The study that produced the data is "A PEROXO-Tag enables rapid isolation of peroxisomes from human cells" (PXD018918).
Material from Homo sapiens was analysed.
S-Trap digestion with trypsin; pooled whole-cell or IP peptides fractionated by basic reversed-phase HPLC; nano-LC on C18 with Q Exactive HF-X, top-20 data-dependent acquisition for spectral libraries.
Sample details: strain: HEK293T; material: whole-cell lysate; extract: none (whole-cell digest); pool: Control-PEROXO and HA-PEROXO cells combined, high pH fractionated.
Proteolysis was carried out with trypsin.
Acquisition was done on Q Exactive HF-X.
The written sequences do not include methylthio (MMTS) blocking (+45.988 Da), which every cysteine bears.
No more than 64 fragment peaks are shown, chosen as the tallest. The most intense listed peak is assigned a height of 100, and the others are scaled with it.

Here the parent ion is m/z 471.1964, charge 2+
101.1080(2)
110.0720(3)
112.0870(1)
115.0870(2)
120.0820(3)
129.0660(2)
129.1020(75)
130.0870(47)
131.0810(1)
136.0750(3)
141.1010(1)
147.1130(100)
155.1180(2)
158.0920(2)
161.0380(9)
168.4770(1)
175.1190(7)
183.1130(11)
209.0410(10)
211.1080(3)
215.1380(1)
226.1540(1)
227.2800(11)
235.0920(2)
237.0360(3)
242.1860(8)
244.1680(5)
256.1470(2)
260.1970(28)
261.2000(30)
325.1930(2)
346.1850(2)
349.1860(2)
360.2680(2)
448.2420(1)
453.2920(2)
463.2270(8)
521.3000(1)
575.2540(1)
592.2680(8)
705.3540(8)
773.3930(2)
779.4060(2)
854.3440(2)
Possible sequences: {"SCLENSSR": 0.90}
Mods: only the fixed ones
Formula: C34H60N12O15S2
Calculated mass: 940.3743 Da
Precursor error: +4.2 ppm
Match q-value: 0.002
Source protein: DNA-directed RNA polymerase II subunit RPB2 (POLR2B, P30876)
Protein's organism: Homo sapiens
Measured neutral mass: 940.378 Da
Fragment matches: y1+ = 175.1190; y3+ = 349.1860; y4+ = 463.2270; y5+ = 592.2680; y6+ = 705.3540; y7+ = 854.3440; b2+ = 237.0360; y1-NH3+ = 158.0920; a2+ = 209.0410; imm(R-NH3) = 112.0870